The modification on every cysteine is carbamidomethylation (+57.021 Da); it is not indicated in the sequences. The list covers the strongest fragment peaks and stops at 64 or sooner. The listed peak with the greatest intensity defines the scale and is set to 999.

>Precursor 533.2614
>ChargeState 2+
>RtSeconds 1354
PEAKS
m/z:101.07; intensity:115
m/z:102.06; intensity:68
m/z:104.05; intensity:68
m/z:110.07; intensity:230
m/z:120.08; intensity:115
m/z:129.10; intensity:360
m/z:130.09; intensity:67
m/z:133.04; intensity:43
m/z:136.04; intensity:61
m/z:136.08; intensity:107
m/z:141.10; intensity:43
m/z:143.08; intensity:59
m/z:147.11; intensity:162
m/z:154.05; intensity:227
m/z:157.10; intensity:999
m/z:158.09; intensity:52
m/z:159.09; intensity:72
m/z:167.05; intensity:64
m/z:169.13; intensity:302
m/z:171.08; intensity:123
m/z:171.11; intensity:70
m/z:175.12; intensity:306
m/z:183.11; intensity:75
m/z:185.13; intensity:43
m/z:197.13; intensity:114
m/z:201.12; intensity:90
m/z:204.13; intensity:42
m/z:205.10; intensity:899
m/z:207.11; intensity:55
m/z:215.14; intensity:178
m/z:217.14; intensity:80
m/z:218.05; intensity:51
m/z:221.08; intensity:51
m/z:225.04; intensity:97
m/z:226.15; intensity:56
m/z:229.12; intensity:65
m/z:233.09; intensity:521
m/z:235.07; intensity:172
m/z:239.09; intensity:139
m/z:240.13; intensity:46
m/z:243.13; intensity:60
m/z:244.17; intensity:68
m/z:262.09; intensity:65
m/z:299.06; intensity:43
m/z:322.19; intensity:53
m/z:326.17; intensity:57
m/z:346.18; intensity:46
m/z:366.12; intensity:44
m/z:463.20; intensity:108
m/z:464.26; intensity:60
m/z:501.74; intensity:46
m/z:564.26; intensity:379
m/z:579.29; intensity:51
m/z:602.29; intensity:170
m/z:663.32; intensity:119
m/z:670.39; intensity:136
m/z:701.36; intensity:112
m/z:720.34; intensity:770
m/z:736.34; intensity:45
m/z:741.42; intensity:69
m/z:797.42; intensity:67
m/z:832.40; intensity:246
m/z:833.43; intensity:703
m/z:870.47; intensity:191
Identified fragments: Q immonium 101.07; M immonium 104.05; C(cam) immonium 133.04; y1-17 158.09; y1 175.12; a2 205.10; b2 233.09; b3 346.18; y3 463.20; y4 564.26; y5 663.32; y6 720.34; y7 833.43
Peptide: TMLGVTCQR [firm, 99%]
PTMs: only the fixed ones
Chemical formula: C42H76N14O14S2
Intensity explained: 40%
Backbone bonds with an ion: 6 of 8
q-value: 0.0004
Termini: one end was not made by the enzyme
Order not fixed by the main ion series: T1-M2, C7-Q8

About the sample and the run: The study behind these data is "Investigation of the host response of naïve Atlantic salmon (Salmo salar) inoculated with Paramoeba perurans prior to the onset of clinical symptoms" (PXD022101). The sample derives from Salmo salar. Recorded for this sample: material: blood serum. Proteins were cut into peptides with trypsin. These are HCD spectra acquired on Q Exactive.